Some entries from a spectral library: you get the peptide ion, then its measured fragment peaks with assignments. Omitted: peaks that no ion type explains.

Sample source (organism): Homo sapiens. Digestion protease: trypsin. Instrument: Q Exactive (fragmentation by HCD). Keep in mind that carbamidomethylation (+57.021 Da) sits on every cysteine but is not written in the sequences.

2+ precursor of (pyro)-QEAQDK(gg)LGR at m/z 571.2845
1) 101.072 127 (immonium Q)
2) 102.056 152 (immonium E)
3) 175.120 304 (y1)
4) 200.103 313 (internal AQ)
5) 213.088 105 (a2)
6) 232.141 999 (y2)
7) 241.082 195 (b2)
8) 244.094 127 (internal QD)
9) 284.125 126 (a3)
10) 312.119 276 (b3)
11) 329.146 195 (internal EAQ)
12) 345.225 751 (y3)
13) 406.722 213 (y6-H2O^2)
14) 407.217 186 (y6-NH3^2)
15) 451.246 120 (y7^2)
16) 587.365 413 (y4)
17) 702.391 777 (y5)
18) 830.451 152 (y6)
ID confidence: confident

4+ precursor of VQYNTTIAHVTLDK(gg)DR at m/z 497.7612
1) 110.072 534 (immonium H)
2) 136.076 999 (immonium Y)
3) 173.129 100 (internal VT-CO)
4) 175.119 232 (y1)
5) 201.124 86 (internal VT)
6) 209.104 241 (internal AH)
7) 209.140 90 (internal HV-CO)
8) 211.108 263 (b2-NH3)
9) 216.099 83 (internal NT)
10) 228.135 466 (b2)
11) 237.135 112 (internal HV)
12) 278.114 142 (internal YN)
13) 290.147 129 (y2)
14) 308.172 92 (internal AHV)
15) 322.188 135 (internal IAH)
16) 532.285 200 (y3)
17) 549.290 211 (y8^2)
18) 584.812 85 (y9^2)
19) 647.314 165 (y4)
20) 742.395 90 (y12^2)
21) 760.396 145 (y5)
22) 861.445 448 (y6)
23) 960.514 244 (y7)
ID confidence: confident